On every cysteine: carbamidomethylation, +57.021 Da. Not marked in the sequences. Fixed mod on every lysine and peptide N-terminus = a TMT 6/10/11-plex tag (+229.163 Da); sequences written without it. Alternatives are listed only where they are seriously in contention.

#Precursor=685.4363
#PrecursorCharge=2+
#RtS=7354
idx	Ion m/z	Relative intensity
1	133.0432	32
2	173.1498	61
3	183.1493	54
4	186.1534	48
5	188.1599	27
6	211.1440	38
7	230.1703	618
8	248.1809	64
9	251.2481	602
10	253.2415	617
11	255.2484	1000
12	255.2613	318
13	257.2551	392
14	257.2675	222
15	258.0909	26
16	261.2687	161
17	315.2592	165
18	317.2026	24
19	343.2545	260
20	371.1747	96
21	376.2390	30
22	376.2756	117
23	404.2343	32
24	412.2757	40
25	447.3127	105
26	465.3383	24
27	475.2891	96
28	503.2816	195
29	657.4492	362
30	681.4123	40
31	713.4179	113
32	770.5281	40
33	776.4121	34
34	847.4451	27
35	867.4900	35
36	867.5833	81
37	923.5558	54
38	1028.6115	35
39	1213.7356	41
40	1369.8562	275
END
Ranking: {"LCPLPLAK": "99%"}
Modified residues: only the fixed ones
Formula: C58[13C]8H114N12[15N]2O14S
Bond coverage: 6 of 7
Measured neutral mass: 1368.858 Da
Order taken from the database: P5-L6
Assigned peaks: 376.2756 -> y1 | 447.3127 -> y2 | 657.4492 -> y4 | 770.5281 -> y5 | 867.5833 -> y6 | 343.2545 -> b1 | 503.2816 -> b2 | 713.4179 -> b4 | 923.5558 -> b6 | 315.2592 -> a1 | 475.2891 -> a2 | 1369.8562 -> precursor | 371.1747 -> int(CPL) | 133.0432 -> imm(C(cam)) | 230.1703 -> cleaved tag

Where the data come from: The origin of the sample is Cyprinodon variegatus. Sample conditions: run type: fraction series; material: liver; sex: male; TMT mix: 5 ethinyl estradiol 100 ng/L pools and 5 solvent control (DMSO) pools; time: 7 days exposure. Digest: trypsin. The instrument in this experiment was LTQ Orbitrap Elite.